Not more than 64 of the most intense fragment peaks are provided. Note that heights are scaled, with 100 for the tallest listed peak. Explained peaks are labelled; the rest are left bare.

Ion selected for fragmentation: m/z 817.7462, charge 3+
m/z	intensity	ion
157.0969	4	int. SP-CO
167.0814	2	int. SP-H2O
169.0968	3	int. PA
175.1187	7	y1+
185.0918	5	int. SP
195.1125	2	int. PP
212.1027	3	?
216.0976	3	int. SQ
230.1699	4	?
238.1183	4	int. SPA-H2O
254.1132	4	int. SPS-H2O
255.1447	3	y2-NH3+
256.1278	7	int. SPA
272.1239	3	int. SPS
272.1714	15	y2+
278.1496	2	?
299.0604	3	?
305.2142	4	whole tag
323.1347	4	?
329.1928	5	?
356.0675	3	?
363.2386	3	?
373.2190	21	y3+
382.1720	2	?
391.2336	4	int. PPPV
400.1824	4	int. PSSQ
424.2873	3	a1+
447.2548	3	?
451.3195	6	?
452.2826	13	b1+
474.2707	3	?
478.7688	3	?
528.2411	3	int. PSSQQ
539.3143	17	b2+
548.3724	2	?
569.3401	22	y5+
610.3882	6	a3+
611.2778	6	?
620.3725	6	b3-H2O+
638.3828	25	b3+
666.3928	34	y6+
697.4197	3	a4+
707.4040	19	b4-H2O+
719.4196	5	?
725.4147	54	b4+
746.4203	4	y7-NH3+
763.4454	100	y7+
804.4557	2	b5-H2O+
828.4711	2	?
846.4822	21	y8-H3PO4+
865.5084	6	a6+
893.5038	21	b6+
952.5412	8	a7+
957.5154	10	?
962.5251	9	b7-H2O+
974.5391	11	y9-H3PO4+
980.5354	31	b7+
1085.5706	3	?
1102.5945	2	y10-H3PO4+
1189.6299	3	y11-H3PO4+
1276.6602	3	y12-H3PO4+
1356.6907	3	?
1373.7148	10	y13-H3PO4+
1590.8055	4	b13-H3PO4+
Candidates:
* [TMTpro]-FSVSPASPSSQQT[Phospho]PPPVTPR - very strong, 98%
Precursor error: +0.0 ppm | Intensity explained: 88% | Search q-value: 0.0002 | Source protein: Dedicator of cytokinesis protein 1 (Dock1, Q8BUR4) | Protein positions: 1755-1774 | Species: Mus musculus | Neutral mass: 2450.217 Da

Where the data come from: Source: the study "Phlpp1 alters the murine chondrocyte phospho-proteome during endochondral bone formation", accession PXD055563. Organism(s): Mus musculus. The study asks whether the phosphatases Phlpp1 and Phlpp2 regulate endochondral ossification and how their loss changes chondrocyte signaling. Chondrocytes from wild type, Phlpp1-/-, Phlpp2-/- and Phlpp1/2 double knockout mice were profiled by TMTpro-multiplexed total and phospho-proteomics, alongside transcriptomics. Sample conditions: material: chondrocytes; extract: phosphopeptide enriched (Fe-NTA); fraction: 03. Protease for the digest: trypsin. Tandem mass spectra were obtained on Orbitrap Fusion Lumos.